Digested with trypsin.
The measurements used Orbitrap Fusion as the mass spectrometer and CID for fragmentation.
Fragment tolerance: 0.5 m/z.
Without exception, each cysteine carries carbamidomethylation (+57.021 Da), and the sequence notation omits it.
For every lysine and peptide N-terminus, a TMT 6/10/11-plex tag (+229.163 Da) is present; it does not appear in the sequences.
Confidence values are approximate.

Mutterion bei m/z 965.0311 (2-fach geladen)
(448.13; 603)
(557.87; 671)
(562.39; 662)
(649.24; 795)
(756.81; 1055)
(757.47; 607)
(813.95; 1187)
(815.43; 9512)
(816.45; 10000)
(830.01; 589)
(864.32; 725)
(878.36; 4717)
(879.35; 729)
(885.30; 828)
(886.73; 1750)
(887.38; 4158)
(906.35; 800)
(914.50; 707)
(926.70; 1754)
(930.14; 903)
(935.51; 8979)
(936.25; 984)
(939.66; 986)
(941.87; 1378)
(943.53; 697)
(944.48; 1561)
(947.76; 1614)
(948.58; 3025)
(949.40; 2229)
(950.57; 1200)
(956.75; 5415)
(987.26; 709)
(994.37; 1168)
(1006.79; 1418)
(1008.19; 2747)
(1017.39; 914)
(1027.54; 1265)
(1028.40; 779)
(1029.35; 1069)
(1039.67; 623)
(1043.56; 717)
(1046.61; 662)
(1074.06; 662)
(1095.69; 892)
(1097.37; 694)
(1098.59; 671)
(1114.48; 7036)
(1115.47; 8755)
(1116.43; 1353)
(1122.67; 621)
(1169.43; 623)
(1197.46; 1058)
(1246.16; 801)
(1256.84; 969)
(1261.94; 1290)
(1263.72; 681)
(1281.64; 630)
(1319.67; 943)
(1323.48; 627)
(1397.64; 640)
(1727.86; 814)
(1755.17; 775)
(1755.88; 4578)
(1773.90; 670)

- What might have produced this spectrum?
  1) FANSPRPDLWVLER | very strong, 99%

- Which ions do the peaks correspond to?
  448.13 [b2]; 557.87 [b8^2+]; 562.39 [b3]; 649.24 [b4]; 756.81 [b11^2+]; 815.43 [y6]; 878.36 [b13^2+]; 885.30 [b6-NH3]; 1027.54 [y8]; 1028.40 [y8 isotope]; 1097.37 [b8-NH3]; 1114.48 [b8]; 1263.72 [y10-NH3]

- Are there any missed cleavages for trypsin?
  Missed cleavages: none.